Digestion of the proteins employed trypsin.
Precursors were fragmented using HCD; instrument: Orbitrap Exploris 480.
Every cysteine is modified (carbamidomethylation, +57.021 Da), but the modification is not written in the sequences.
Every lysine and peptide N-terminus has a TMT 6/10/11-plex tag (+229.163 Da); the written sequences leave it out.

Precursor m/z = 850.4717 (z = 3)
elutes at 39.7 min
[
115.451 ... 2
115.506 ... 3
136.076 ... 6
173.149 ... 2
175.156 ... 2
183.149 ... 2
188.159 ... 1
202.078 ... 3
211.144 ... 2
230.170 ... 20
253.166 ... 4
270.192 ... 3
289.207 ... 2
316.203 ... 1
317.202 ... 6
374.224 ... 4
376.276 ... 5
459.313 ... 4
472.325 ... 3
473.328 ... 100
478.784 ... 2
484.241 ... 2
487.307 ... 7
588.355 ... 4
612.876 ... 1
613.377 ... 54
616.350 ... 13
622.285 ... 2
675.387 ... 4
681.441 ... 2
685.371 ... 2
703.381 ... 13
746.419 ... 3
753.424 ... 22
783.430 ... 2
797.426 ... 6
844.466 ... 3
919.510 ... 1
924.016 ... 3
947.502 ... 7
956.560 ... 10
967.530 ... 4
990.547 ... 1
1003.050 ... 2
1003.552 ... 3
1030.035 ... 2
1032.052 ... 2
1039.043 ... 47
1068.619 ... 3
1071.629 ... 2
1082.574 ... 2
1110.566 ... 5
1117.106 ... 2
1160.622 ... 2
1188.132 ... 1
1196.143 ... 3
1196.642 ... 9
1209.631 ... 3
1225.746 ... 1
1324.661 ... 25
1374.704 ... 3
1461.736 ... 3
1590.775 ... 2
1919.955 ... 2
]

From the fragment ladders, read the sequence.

With m/z 850.4717 and charge 3+, the precursor has a neutral mass of 2548.393 Da.

y ions: C-terminus first, starting mass water plus a proton (19.018):
y1 376.276: +357.258 = K(+229.16)
y2 473.328: +97.052 = P
y3 588.355: +115.027 = D
y4 675.387: +87.032 = S
y5 746.419: +71.032 = A
y7 956.560: +210.141 = perhaps L/I + P (order unknown)
y9 1225.746: +269.186 = perhaps L/I + R (order unknown)
MH+ exceeds the last y ion by 1323.65, corresponding to residues left unassigned

b series (read from the N-terminus; start 1.007, a proton):
b1 317.202: +316.195 = S with the terminal +229.16
b2 374.224: +57.022 = G
b3 487.307: +113.083 = L/I
b4 616.350: +129.043 = E
b5 703.381: +87.031 = S
b7 947.502: +244.121 = perhaps F + P, or L/I + M (order unknown)
b8 1110.566: +163.064 = Y
b9 1209.631: +99.065 = V
b10 1324.661: +115.030 = D

From these steps alone: SGLES<gap 244.121>YVD<gap 269.186><gap 210.141>ASDPK. Mass does not tell L from I, so L stands for either.

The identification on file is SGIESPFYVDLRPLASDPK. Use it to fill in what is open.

Gap 244.121 -> PF (244.121)
Gap 269.186 -> LR (269.185)
Gap 210.141 -> PL (210.137)
Whole peptide: calculated 2548.394 Da, measured 2548.393.

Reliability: 0.99
Matched peaks:
  136.08 imm(Y)
  183.15 internal-PL-CO
  211.14 internal-PL
  230.17 tag ion
  270.19 internal-LR
  289.21 a1
  317.20 b1
  374.22 b2
  376.28 y1
  459.31 a3
  473.33 y2
  478.78 y7++
  484.24 internal-PLASD
  487.31 b3
  588.36 y3
  613.38 y9++
  616.35 b4
  622.29 internal-PFYVD
  675.39 y4
  685.37 b5-H2O
  703.38 b5
  746.42 y5
  797.43 b12++
  844.47 precursor-H2O+++
  919.51 a7
  924.02 y14++
  947.50 b7
  956.56 y7
  967.53 y15++
  1030.04 b17-H2O++
  1032.05 y16++
  1039.04 b17++
  1082.57 a8
  1110.57 b8
  1117.11 y18++
  1209.63 b9
  1225.75 y9
  1324.66 b10